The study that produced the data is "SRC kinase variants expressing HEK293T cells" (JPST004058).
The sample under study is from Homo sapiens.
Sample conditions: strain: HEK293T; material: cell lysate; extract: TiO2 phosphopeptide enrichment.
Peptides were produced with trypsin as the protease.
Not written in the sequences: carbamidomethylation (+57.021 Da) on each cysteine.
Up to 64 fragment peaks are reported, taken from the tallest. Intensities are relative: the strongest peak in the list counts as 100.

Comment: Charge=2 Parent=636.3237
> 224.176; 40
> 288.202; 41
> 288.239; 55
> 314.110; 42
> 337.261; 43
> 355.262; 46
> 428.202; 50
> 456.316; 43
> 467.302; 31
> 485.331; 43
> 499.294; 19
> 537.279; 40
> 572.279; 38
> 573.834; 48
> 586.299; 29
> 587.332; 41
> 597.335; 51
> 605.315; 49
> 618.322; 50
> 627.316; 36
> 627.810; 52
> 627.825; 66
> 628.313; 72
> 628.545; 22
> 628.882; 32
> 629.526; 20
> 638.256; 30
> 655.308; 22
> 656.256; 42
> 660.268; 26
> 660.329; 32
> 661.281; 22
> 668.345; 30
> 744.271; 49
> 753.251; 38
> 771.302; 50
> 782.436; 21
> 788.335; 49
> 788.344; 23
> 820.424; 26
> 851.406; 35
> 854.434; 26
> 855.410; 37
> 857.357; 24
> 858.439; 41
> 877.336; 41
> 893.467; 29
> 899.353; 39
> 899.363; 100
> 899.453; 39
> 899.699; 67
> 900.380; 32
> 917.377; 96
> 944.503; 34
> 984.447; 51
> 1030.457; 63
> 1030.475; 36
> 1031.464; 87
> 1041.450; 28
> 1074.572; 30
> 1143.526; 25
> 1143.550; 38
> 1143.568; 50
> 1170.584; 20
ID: KLIEQY[Phospho]ELR
Posterior probability: 99%
Runners-up: none found
Mods: phosphorylation on Y6 | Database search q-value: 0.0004 | Protein match: Alpha-taxilin (TXLNA, P40222) | Protein positions: 311-319 | Species: Homo sapiens | Observed mass: 1270.633 Da
Interpreted peaks: 224.176 -> b2-H2O, 288.202 -> y2, 337.261 -> b3-H2O, 428.202 -> b6(2+), 572.279 -> y8(2+), 587.332 -> parent-H3PO4(2+), 627.316 -> parent-H2O(2+), 627.810 -> parent-NH3(2+), 628.313 -> parent-NH3(2+) M+1, 660.268 -> y4, 771.302 -> y5-NH3, 788.335 -> y5, 855.410 -> b6, 899.363 -> y6-H2O, 917.377 -> y6, 984.447 -> b7, 1030.457 -> y7, 1143.550 -> y8